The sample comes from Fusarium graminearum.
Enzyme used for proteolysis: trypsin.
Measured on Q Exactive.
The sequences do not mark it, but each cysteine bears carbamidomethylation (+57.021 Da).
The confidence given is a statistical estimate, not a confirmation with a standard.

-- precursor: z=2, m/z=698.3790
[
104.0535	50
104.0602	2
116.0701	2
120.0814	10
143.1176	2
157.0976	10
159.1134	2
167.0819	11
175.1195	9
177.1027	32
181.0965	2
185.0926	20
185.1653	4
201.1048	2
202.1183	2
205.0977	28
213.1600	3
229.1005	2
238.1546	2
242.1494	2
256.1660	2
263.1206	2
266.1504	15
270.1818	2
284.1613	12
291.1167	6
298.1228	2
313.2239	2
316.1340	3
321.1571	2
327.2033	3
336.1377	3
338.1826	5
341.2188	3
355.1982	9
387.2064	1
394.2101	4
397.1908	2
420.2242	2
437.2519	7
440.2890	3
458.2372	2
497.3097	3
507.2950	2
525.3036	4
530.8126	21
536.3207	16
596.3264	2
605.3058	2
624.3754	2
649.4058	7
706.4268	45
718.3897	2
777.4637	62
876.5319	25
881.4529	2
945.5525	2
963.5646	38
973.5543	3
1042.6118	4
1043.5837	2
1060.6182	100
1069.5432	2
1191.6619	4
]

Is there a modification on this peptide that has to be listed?
No.

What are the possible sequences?
1. GFMPSVAGIVVYR (high, 99%)

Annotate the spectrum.
y1 at 175.1195; y2 at 338.1826; y3 at 437.2519; y4 at 536.3207; y5 at 649.4058; y6 at 706.4268; y7 at 777.4637; y8 at 876.5319; y9 at 963.5646; y10 at 1060.6182; y10(2+) at 530.8126; y11 at 1191.6619; b2 at 205.0977; b3 at 336.1377; y2-NH3 at 321.1571; y3-NH3 at 420.2242; y9-H2O at 945.5525; y10-H2O at 1042.6118; y10-NH3 at 1043.5837; a2 at 177.1027; int(PS-CO) at 157.0976; int(PS-H2O) at 167.0819; int(PS) at 185.0926; int(IV-CO) at 185.1653; int(MP-CO) at 201.1048; int(IV) at 213.1600; int(MP) at 229.1005; int(AGI) at 242.1494; int(PSV-H2O) at 266.1504; int(GIV) at 270.1818; int(PSV) at 284.1613; int(MPS-H2O) at 298.1228; int(MPS) at 316.1340; int(VAGI) at 341.2188; int(PSVA) at 355.1982; int(PSVAGI) at 525.3036; imm. M at 104.0535; imm. F at 120.0814

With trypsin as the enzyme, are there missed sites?
No site was missed.

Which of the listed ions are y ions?
y1, y2, y3, y4, y5, y6, y7, y8, y9, y10 and y11.

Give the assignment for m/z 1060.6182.
m/z 1060.6182 represents y10, namely the last 10 residues (PSVAGIVVYR), charge 1+.

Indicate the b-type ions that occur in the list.
b2 and b3.